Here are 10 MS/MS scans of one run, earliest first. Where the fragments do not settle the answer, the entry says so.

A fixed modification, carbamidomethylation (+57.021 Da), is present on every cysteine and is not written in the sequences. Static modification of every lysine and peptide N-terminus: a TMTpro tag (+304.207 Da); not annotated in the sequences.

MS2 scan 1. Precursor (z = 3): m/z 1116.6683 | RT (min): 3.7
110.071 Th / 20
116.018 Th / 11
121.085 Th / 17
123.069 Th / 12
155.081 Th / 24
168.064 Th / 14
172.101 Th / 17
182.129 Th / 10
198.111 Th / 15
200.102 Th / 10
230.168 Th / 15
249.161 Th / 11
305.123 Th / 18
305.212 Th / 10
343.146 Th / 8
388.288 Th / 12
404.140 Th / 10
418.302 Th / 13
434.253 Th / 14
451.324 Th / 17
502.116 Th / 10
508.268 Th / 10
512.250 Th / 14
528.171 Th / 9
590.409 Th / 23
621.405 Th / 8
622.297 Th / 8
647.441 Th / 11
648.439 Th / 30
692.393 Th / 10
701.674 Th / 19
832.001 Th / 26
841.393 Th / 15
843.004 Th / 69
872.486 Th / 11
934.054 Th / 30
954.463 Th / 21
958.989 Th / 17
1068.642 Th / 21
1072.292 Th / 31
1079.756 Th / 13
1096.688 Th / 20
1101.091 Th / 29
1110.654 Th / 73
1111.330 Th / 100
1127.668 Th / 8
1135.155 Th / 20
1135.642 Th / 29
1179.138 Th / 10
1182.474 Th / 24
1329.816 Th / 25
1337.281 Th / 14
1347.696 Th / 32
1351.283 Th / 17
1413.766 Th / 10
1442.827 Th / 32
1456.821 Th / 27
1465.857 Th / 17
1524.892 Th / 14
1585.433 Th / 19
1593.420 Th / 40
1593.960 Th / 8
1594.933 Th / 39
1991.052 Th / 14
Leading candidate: DDSTKPKPEEEVKPVK as its M+1 isotope
Probability: 0.75
Assignments:
| m/z | ion |
|---|---|
| 1110.654 | parent-17^3 |
| 843.004 | b7^2 |
| 648.439 | y3 M+1 |
| 832.001 | y9^2 |
| 1096.688 | y11^2 |
| 451.324 | y1 |
| 1079.756 | y4 |
| 647.441 | y3 |
| 305.212 | whole tag |
| 622.297 | b3 |

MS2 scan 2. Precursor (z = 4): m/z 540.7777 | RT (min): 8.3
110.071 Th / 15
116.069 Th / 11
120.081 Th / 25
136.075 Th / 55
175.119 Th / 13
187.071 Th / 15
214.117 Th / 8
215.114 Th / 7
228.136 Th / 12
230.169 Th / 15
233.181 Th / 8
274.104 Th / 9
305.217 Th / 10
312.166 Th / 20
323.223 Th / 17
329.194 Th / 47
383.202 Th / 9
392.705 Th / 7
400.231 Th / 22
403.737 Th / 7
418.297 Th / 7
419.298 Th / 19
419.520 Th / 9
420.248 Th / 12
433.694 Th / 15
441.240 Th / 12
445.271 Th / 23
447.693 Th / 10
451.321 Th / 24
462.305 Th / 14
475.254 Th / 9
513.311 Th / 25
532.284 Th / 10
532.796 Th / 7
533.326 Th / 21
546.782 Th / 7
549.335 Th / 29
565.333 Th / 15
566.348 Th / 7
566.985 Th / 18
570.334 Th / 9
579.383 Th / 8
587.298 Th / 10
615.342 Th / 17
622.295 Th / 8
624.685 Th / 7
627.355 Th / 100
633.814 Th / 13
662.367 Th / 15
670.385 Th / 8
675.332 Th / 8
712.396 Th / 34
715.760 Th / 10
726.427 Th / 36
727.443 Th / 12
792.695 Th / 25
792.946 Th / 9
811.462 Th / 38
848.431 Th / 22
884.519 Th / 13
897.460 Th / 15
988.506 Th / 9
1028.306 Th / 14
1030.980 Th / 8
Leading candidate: RSYVSSGEMMVGGLAPGR as its M+2 isotope
Probability: 0.90
Chemical formula: C85[13C]7H153N25[15N]2O28S2; Monoisotopic mass: 2157.0995 Da; Share of listed intensity explained: 36%; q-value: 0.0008; Protein match: Glial fibrillary acidic protein (GFAP, P14136)
Assignments:
| m/z | ion |
|---|---|
| 627.355 | y7 |
| 136.075 | Y immonium |
| 329.194 | y3 |
| 726.427 | y8 |
| 513.311 | y5 |
| 400.231 | y4 |
| 312.166 | y3-17 |
| 175.119 | y1 |
| 228.136 | int. GGL |
| 383.202 | y4-17 |
| 988.506 | y10 |
| 274.104 | int. SGE |
| 570.334 | y6 |
| 622.295 | y13-18^2 |
| 214.117 | int. VGG |
| 215.114 | y2-17 |

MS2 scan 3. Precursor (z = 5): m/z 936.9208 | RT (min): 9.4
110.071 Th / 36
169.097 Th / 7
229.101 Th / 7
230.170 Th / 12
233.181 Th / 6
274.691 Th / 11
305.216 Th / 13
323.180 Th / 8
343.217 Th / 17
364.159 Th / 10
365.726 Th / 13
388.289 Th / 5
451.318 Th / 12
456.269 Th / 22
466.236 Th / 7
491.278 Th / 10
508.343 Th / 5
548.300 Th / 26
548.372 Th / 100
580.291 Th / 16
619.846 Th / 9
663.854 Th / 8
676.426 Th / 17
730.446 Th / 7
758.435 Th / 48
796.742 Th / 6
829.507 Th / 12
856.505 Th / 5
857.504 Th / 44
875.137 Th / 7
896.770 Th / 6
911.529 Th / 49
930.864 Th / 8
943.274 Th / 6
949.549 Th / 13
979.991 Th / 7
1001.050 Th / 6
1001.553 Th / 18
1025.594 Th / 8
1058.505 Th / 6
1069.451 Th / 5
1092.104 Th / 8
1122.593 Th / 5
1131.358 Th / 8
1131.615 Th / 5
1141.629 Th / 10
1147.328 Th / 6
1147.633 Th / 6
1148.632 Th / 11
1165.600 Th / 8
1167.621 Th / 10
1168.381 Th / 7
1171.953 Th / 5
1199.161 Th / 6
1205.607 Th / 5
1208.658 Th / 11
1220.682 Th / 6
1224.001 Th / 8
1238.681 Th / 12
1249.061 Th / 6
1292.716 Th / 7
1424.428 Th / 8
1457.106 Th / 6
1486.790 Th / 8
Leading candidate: GEGPIVPAPVKDEGPMVSAPIKDQDPMVPEHPK as its M+2 isotope
Probability: 0.90
Chemical formula: C185[13C]28H345N43[15N]8O60S2; Monoisotopic mass: 4677.5656 Da; Share of listed intensity explained: 65%; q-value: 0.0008; Protein match: Microtubule-associated protein 6 (MAP6, Q96JE9)
Assignments:
| m/z | ion |
|---|---|
| 548.372 | y2 |
| 911.529 | y5 |
| 758.435 | b5 |
| 857.504 | b6 |
| 110.071 | H immonium |
| 548.300 | b3 |
| 456.269 | y5^2 |
| 1001.553 | int. PIKDQD |
| 343.217 | y3^2 |
| 305.216 | whole tag |
| 949.549 | b13^2 |
| 451.318 | y1 |
| 1238.681 | y8 |
| 829.507 | a6 |
| 274.691 | y2^2 |
| 364.159 | int. PEH |
| 491.278 | b2 |
| 1141.629 | y7 |
| 619.846 | y8^2 |
| 1092.104 | b16^2 |
| 1025.594 | b8 |
| 229.101 | int. PM |
| 730.446 | a5 |
| 169.097 | int. PA |
| 1220.682 | b19^2 |
| 1147.633 | b25^3 |
| 1199.161 | y16^2 |

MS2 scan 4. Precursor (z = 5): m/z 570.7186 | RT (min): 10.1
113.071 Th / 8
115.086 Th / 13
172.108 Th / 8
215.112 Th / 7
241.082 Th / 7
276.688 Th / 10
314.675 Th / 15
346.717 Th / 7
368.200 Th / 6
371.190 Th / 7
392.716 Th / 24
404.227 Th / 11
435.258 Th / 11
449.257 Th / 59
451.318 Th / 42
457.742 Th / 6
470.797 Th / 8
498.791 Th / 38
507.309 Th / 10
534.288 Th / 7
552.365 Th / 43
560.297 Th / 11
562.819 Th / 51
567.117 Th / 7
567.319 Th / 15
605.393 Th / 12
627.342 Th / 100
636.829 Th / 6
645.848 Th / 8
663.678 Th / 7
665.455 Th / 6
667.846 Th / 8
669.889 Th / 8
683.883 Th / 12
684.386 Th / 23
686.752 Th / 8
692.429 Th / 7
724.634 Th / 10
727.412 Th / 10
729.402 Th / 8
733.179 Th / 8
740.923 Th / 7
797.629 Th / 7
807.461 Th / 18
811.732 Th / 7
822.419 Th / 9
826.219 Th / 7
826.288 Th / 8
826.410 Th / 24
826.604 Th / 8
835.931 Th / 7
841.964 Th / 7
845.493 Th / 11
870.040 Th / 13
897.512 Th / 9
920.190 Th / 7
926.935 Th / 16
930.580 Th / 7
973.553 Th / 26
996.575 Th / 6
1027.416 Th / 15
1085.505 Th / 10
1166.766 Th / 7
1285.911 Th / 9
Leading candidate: EGHVGLVQELLGRGSSVDSATK as its M+2 isotope
Probability: 0.80
Close rivals: EGHVGLVQ(+0.98)ELLGRGSSVDSATK as its M+1 isotope (0.10)
Protein match: Ankyrin-2 (ANK2, Q01484)
Assignments, assuming the first:
| m/z | ion |
|---|---|
| 627.342 | b9^2 |
| 449.257 | b6^2 |
| 562.819 | b8^2 |
| 552.365 | y2 |
| 451.318 | y1 |
| 498.791 | b7^2 |
| 392.716 | b5^2 |
| 684.386 | b10^2 M+1 |
| 314.675 | b3^2 |
| 605.393 | y3-18 |
| 683.883 | b10^2 |
| 404.227 | y5-18^2 |
| 276.688 | y2^2 |
| 897.512 | b6 |
| 692.429 | y4-18 |
| 371.190 | int. QEL |
| 346.717 | y4-18^2 |
| 996.575 | b7 |

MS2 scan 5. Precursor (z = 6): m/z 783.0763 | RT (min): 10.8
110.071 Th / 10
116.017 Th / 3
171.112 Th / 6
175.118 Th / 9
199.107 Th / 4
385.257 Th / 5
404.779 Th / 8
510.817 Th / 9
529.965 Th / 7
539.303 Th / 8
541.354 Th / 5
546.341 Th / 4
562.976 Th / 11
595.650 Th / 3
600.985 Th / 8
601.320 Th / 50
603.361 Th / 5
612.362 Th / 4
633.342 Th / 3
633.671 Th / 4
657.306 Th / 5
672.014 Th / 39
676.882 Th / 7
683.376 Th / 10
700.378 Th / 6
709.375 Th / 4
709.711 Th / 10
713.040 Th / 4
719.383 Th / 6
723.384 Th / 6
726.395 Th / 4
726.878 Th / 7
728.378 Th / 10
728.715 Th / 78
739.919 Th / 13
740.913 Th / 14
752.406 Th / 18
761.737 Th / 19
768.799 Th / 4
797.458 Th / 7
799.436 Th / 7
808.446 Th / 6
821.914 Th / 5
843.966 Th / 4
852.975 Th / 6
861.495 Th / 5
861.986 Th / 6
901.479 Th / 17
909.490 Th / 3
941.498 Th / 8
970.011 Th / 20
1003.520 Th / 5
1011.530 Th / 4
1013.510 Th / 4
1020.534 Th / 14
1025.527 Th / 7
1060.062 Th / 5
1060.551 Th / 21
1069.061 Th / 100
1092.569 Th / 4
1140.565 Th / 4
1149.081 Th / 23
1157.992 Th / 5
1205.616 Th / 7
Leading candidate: KAPDAGGCLHADPDLGVLCPTGCQLQEALLQQERPIR as its M+1 isotope
Probability: 0.99
Chemical formula: C188[13C]14H333N55[15N]4O62S3; Monoisotopic mass: 4691.4231 Da; Share of listed intensity explained: 84%; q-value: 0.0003; Protein match: Fibrinogen beta chain (FGB, P02675)
Assignments:
| m/z | ion |
|---|---|
| 1069.061 | y18^2 |
| 728.715 | b16^3 |
| 601.320 | b12^3 |
| 672.014 | b14^3 |
| 1149.081 | y19^2 |
| 1060.551 | y18-17^2 |
| 970.011 | y16^2 |
| 761.737 | b17^3 |
| 901.479 | b12^2 |
| 1020.534 | y17^2 |
| 740.913 | y12^2 |
| 739.919 | b9^2 |
| 562.976 | b11^3 |
| 709.711 | b15^3 |
| 110.071 | H immonium |
| 683.376 | b8^2 |
| 510.817 | b4^2 |
| 175.118 | y1 |
| 404.779 | b2^2 |
| 539.303 | b10^3 |
| 941.498 | y15^2 |
| 1205.616 | y20^2 |
| 799.436 | b18^3 |
| 676.882 | y11^2 |
| 797.458 | y13^2 |
| 808.446 | b10^2 |
| 171.112 | int. LG |
| 852.975 | y14-17^2 |
| 1060.062 | y18-18^2 |
| 385.257 | y3 |
| 861.495 | y14^2 |
| 603.361 | b7^2 |
| 541.354 | y4 |
| 657.306 | int. PTGCQL |
| 633.671 | b13^3 |
| 546.341 | b5^2 |
| 612.362 | y10^2 |
| 843.966 | b11^2 |
| 1140.565 | y19-17^2 |
| 713.040 | y18^3 |
| 199.107 | int. PT |
| 1011.530 | y17-18^2 |
| 1092.569 | b16^2 |
| 909.490 | y7-17 |

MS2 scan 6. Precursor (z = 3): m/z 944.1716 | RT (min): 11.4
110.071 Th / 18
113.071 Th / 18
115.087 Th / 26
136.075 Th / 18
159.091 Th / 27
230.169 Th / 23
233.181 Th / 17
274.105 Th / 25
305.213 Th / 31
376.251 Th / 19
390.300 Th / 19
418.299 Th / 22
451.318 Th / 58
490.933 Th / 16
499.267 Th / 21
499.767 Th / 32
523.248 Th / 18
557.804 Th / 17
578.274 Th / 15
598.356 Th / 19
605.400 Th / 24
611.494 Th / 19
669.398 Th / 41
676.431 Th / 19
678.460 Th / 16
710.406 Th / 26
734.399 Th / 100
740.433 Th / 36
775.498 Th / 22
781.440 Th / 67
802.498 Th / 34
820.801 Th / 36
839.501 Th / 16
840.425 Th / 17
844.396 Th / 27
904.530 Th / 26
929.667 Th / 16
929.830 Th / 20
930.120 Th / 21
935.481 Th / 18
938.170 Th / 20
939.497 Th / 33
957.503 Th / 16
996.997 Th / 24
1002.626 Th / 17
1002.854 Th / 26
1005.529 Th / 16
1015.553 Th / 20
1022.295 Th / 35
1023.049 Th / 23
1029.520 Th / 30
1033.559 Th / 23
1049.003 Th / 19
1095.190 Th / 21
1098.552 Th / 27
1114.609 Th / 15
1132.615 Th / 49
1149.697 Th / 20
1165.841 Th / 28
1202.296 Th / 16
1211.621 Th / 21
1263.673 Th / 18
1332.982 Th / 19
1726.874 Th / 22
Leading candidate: NDLSPTTVMSEGARNIVAAM(+15.99)K as its M+1 isotope
Probability: 0.85
Chemical formula: C107[13C]14H207N29[15N]4O39S2; Monoisotopic mass: 2828.5021 Da; Share of listed intensity explained: 34%; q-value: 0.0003; Protein match: Flavin reductase (NADPH) (BLVRB, P30043)
Assignments:
| m/z | ion |
|---|---|
| 734.399 | b4 |
| 451.318 | y1 |
| 1132.615 | b8 |
| 669.398 | y3 |
| 740.433 | y4 |
| 305.213 | whole tag |
| 274.105 | int. SEG |
| 605.400 | y3-64 |
| 1033.559 | b7 |
| 775.498 | y5-64 |
| 938.170 | parent-17^3 |
| 1015.553 | b7-18 |
| 598.356 | y2 |
| 676.431 | y4-64 |
| 1263.673 | b9 |
| 1002.626 | y7-64 |
| 839.501 | y5 |
| 1114.609 | b8-18 |

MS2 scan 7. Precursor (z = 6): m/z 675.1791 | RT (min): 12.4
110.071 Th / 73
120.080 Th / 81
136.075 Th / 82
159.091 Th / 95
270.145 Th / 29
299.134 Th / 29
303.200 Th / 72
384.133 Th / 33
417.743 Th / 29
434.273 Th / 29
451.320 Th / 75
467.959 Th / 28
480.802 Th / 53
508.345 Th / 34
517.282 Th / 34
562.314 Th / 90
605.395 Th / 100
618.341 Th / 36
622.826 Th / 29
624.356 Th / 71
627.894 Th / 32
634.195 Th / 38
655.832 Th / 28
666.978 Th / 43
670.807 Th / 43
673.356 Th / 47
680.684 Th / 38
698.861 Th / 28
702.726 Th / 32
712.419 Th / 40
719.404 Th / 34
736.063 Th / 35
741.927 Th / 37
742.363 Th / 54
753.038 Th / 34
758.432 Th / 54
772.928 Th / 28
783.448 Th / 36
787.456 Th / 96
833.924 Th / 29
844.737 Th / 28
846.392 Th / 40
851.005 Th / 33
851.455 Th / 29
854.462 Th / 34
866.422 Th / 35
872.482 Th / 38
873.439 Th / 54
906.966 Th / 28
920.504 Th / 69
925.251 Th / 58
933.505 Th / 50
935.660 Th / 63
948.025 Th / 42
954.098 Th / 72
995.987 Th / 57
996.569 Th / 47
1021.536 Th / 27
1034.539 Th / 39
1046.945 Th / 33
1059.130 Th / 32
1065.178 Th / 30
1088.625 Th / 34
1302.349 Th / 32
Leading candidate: QEPVQFGEIGGHTQINYVQWYECGTTIPGK as its M+1 isotope
Probability: 0.60
Assignments:
| m/z | ion |
|---|---|
| 605.395 | y3 |
| 159.091 | W immonium |
| 562.314 | b2 |
| 136.075 | Y immonium |
| 120.080 | F immonium |
| 451.320 | y1 |
| 110.071 | H immonium |
| 303.200 | y3^2 |
| 758.432 | b4 |
| 508.345 | y2 |
| 833.924 | b13-18^2 |
| 906.966 | b14^2 |

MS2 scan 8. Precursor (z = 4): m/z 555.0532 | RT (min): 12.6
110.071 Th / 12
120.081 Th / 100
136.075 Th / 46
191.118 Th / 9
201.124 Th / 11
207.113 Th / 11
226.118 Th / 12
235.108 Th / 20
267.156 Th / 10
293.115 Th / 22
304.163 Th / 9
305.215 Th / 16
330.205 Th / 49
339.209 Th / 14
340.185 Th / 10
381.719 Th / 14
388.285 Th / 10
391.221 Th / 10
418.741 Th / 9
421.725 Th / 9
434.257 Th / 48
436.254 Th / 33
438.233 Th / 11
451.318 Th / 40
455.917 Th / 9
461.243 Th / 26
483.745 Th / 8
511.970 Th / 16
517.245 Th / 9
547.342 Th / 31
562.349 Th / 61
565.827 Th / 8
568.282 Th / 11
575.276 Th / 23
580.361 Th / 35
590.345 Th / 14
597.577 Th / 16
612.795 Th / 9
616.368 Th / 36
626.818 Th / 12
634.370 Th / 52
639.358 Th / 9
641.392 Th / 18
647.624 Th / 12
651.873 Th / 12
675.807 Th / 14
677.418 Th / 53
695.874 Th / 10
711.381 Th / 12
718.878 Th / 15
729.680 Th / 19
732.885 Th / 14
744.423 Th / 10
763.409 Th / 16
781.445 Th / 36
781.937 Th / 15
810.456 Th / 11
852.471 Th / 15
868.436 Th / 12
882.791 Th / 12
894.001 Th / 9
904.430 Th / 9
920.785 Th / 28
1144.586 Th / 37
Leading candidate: EISFAYEVLSN(-17.03)PEK
Probability: 0.70
Assignments:
| m/z | ion |
|---|---|
| 120.081 | F immonium |
| 562.349 | y2-18 |
| 677.418 | y3 |
| 634.370 | b3 |
| 330.205 | y3-18^2 |
| 434.257 | b1 |
| 136.075 | Y immonium |
| 451.318 | y1 |
| 1144.586 | b7 |
| 781.445 | b4 |
| 616.368 | b3-18 |
| 580.361 | y2 |
| 547.342 | b2 |
| 293.115 | int. YE |
| 235.108 | int. SF |
| 305.215 | whole tag |
| 852.471 | b5 |
| 718.878 | y10^2 |
| 339.209 | y3^2 |
| 207.113 | int. SF-28 |
| 201.124 | int. IS |

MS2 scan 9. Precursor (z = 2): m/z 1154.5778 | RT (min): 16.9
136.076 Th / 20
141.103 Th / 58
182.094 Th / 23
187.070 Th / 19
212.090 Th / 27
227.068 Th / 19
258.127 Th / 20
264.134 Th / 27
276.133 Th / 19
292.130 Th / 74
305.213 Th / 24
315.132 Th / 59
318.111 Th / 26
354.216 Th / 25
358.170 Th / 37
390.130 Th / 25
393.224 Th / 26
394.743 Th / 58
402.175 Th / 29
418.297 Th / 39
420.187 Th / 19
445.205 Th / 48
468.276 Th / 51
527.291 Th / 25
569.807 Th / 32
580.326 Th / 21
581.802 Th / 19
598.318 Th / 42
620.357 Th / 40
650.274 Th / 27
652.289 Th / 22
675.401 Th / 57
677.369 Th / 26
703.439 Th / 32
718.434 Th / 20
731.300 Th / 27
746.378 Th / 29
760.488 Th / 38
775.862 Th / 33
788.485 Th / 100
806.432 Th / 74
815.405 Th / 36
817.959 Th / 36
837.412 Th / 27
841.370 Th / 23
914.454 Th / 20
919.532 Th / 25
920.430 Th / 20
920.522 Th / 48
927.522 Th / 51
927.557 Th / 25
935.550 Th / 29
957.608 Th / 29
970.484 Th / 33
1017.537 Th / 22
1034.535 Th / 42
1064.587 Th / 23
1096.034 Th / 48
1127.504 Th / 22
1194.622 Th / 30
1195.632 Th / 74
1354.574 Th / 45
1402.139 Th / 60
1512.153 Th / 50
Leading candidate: LEQLFEMADQYQYQVV
Probability: 0.70
Assignments:
| m/z | ion |
|---|---|
| 788.485 | b4 |
| 1195.632 | b7 |
| 675.401 | b3 |
| 418.297 | b1 |
| 760.488 | a4 |
| 935.550 | b5 |
| 305.213 | whole tag |
| 1064.587 | b6 |
| 136.076 | Y immonium |

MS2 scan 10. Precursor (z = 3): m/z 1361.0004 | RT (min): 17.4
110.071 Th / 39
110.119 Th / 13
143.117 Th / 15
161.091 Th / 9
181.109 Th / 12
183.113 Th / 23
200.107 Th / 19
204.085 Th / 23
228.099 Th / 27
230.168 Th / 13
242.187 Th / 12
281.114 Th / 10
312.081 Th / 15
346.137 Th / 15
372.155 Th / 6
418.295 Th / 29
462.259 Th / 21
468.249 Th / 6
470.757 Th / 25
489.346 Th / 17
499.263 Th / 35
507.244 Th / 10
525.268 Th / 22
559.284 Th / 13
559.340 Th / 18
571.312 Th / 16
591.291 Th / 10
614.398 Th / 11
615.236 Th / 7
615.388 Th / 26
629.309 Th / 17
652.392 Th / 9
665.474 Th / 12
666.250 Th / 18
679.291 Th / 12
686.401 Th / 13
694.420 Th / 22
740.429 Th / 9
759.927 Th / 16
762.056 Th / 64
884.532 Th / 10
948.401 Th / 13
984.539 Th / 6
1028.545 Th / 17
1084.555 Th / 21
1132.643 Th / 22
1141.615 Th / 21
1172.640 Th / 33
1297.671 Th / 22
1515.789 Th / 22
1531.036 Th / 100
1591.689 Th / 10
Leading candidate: LAYSSAMLSSAESSLDFSQSSSLLN(+0.98)GGSGPGGDYK as its M+1 isotope
Probability: 0.55
Assignments:
| m/z | ion |
|---|---|
| 499.263 | y7^2 |
| 418.295 | b1 |
| 470.757 | y6^2 |
| 1515.789 | b12 |
| 1297.671 | b10-18 |
| 1084.555 | y8 |
| 1141.615 | b8 |
| 1028.545 | b7 |
| 591.291 | y10-17^2 |
| 652.392 | b3 |

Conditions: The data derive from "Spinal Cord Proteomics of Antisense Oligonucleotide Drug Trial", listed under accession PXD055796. The biological source of the sample is Homo sapiens. Sample details: run type: fraction series; material: spinal cord tissue; extract: high-pH reversed-phase peptide fraction; fraction: 87. The peptides come from proteins digested with trypsin. MS/MS on Orbitrap Astral, fragmentation by HCD.